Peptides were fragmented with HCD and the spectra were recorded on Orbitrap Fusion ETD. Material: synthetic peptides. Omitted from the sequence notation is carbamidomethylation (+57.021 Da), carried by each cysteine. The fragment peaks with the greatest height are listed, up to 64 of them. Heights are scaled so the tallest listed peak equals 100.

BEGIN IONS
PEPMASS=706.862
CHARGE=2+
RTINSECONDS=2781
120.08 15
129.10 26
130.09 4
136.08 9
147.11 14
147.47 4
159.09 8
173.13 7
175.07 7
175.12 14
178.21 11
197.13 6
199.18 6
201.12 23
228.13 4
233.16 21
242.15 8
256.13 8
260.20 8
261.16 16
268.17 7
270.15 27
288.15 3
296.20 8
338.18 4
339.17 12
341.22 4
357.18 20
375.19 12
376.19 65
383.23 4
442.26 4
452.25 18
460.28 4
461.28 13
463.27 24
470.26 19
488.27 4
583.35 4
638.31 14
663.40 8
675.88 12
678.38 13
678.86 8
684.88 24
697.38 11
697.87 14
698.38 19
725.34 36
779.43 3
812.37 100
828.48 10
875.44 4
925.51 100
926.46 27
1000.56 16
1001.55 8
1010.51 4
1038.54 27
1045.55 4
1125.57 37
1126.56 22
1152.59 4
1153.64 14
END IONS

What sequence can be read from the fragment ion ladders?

The precursor is at m/z 706.862, its charge is 2+, and its neutral mass is 1411.709 Da.

y series from the C-terminal end, starting value H2O + H+ (19.018):
y1 175.12: +156.10 = R
y2 338.18: +163.06 = Y
y4 638.31: +300.13 = possibly H + Y, or N + W
y5 725.34: +87.03 = S
y6 812.37: +87.03 = S
y8 1038.54: +226.17 = maybe L/I + L/I
y9 1125.57: +87.03 = S
Delta (MH+ - last y): 287.15 = possibly M + R, or T + W

b series, N-terminal end first, starting from the mass of a proton (1.007):
b2 175.07: +174.06 = maybe S + S
b3 288.15: +113.08 = L/I
b4 375.19: +87.04 = S
b5 488.27: +113.08 = L/I

Given the precursor mass, the b ion at 488.27 and the y ion at 812.37 break bonds that are 113.08 apart: L/I

Sequence with mass gaps: <gap 174.06>LSLLSS<gap 300.13>YR. Any L could be I.

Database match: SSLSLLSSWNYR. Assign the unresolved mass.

The gap of 174.06 is SS, calculated 174.064.
The gap of 300.13 is WN, calculated 300.122.
Calculated mass 1411.710 Da; observed 1411.709 Da.

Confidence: 0.99
Peak assignments: y(6) 812.37 | y(9) 1125.57 | y(5) 725.34 | b(3)-H2O 270.15 | y(8) 1038.54 | y(9) 13C 1126.56 | b(4)-H2O 357.18 | b(5)-H2O 470.26 | y(4) 638.31 | y(1) 175.12 | b(4) 375.19 | imm(Y) 136.08 | imm(W) 159.09 | b(2) 175.07 | a(5) 460.28 | b(5) 488.27 | b(6)-H2O 583.35 | y(2) 338.18 | b(3) 288.15